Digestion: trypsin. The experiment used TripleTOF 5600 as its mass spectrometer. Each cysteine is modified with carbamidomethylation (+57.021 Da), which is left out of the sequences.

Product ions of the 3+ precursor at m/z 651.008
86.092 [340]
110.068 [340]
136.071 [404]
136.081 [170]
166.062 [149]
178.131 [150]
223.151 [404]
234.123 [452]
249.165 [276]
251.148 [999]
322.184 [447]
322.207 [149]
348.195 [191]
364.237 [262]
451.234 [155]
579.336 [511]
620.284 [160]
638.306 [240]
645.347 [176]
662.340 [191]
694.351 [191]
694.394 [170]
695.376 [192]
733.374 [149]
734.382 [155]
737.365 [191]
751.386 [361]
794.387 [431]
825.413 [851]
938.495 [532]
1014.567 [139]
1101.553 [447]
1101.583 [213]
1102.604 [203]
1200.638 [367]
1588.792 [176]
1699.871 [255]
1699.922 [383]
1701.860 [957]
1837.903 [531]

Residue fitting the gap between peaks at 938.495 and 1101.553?
That is a gap of 163.058, so it matches tyrosine (Y) (residue mass 163.063).

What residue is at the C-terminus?
Arginine, written R.

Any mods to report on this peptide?
Negative.

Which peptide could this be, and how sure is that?
1. LHLDNSAVYLMDKEFR, 0.99

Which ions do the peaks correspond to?
223.151 [a2], 251.148 [b2], 322.184 [y2], 364.237 [b3], 451.234 [y3], 579.336 [y4], 645.347 [prec-NH3+++], 662.340 [b6-H2O], 694.351 [y5], 733.374 [b7-H2O], 734.382 [b7-NH3], 751.386 [b7], 794.387 [y13++], 825.413 [y6], 938.495 [y7], 1101.553 [y8], 1200.638 [y9], 1837.903 [y15]